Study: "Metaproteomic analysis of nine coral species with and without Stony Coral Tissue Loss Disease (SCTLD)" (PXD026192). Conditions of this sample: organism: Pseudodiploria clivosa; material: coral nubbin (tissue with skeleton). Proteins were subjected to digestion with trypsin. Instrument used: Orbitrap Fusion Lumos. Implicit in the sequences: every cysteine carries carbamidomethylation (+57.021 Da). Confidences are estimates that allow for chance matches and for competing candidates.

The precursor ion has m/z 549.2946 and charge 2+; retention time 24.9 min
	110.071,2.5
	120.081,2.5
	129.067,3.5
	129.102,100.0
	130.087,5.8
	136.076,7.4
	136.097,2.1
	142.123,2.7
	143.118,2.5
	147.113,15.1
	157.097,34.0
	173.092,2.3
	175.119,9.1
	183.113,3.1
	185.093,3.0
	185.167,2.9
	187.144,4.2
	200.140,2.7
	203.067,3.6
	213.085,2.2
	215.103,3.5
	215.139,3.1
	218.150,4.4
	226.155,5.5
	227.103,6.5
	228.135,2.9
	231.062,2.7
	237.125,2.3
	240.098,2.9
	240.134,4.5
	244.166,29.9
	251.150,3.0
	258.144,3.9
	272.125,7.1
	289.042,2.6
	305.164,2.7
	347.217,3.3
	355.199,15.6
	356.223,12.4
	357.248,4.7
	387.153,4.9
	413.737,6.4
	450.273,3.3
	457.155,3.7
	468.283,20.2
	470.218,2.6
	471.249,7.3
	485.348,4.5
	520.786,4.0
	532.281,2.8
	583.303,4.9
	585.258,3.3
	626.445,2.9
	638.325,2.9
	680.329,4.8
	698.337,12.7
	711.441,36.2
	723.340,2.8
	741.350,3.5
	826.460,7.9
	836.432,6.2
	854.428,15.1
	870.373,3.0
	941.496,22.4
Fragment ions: 147.113 is y1 | 244.166 is y2 | 357.248 is y3 | 485.348 is y4 | 711.441 is y6 | 356.223 is y6++ | 826.460 is y7 | 413.737 is y7++ | 941.496 is y8 | 471.249 is y8++ | 520.786 is y9++ | 157.097 is b2 | 272.125 is b3 | 387.153 is b4 | 741.350 is b7 | 854.428 is b8 | 130.087 is y1-NH3 | 226.155 is y2-H2O | 347.217 is y6-H2O++ | 723.340 is b7-H2O | 129.102 is a2 | 185.093 is int(DP-CO) | 203.067 is int(DD-CO) | 213.085 is int(DP) | 215.103 is int(VD) | 227.103 is int(PE) | 231.062 is int(DD) | 240.134 is int(EK-H2O) | 258.144 is int(EK) | 355.199 is int(PEK) | 457.155 is int(DDPE) | 468.283 is int(PEKL)
Peptide: GVDDPEKLPK
P(correct): 99%
Formula: C48H80N12O17
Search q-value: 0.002
Precursor neutral mass: 1096.575 Da
Order not shown by the fragments: P5-E6